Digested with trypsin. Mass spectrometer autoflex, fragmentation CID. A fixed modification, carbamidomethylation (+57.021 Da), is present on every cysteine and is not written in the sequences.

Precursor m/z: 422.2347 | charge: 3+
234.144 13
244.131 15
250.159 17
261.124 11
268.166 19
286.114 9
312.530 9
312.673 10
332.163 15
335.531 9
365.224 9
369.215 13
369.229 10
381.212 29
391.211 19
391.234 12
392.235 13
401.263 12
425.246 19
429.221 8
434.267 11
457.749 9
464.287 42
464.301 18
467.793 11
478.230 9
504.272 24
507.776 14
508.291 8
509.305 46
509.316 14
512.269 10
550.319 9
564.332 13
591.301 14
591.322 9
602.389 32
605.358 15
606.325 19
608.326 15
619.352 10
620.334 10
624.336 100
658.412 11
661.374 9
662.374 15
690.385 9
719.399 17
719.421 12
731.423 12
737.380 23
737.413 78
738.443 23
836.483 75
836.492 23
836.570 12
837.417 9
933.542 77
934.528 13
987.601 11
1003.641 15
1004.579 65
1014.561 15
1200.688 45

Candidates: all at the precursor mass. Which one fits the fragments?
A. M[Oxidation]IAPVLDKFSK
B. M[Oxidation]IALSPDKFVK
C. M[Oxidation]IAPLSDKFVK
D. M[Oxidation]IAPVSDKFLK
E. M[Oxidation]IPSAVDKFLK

Pick A, M[Oxidation]IAPVLDKFSK.

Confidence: 99%
Peak labels: 624.336 (y5), 737.413 (y6), 933.542 (y8), 836.483 (y7), 1004.579 (y9), 509.305 (y4), 464.287 (b5-64), 381.212 (y3), 606.325 (y5-18), 268.166 (b3-64), 719.399 (y6-18), 332.163 (b3), 244.131 (internal DK), 507.776 (b9-17(2+)), 369.215 (y6(2+)), 234.144 (y2), 261.124 (b2), 312.673 (y5(2+)), 478.230 (internal DKFS), 335.531 (y9(3+)), 550.319 (y10-18(2+)), 429.221 (b4)